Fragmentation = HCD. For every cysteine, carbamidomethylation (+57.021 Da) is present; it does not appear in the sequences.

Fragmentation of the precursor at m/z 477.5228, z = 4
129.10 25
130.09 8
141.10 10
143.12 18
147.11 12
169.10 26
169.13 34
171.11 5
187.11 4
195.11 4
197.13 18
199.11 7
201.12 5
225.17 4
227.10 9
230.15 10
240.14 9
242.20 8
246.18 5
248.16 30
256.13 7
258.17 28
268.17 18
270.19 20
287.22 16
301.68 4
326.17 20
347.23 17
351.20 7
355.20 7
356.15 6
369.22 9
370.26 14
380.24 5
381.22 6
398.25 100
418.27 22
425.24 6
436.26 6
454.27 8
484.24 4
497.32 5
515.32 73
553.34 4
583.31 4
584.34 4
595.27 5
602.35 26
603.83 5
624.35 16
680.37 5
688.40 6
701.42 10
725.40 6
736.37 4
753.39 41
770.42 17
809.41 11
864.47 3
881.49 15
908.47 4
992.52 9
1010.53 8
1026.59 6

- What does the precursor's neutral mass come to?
  Evaluating 4 × (m/z − 1.00728) gives 1906.062 Da.

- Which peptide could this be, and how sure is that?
  RIQPEEKPVEVSPAVTK
Posterior probability: 0.99

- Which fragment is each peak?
  y1-H2O: 129.10
y1-NH3: 130.09
internal PA-CO: 141.10
internal AV-CO: 143.12
y1: 147.11
internal PA: 169.10
internal PV-CO: 169.13
internal AV: 171.11
internal VS: 187.11
internal PV: 197.13
internal PE-CO: 199.11
y4-NH3++: 201.12
internal PE: 227.10
y2-H2O: 230.15
a2: 242.20
y2: 248.16
internal SPA: 256.13
y5++: 258.17
internal PAV: 268.17
b2: 270.19
y6++: 301.68
internal PVE: 326.17
y3: 347.23
internal EKP: 355.20
internal PEE: 356.15
internal PAVT: 369.22
a3: 370.26
b3-H2O: 380.24
b3-NH3: 381.22
b3: 398.25
y4: 418.27
internal PVEV: 425.24
internal EKPV: 454.27
internal PEEK: 484.24
y5-H2O: 497.32
y5: 515.32
y6-H2O: 584.34
y6: 602.35
b10++: 603.83
b5: 624.35
internal PEEKPV: 680.37
y7: 701.42
a6: 725.40
b6-NH3: 736.37
b6: 753.39
b7-NH3: 864.47
b7: 881.49
y10: 1026.59

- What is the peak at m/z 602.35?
  m/z 602.35 is y6: the last 6 residues (SPAVTK), charge 1+.

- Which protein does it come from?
  Spartin (SPART, Q8N0X7), residues 459 to 475.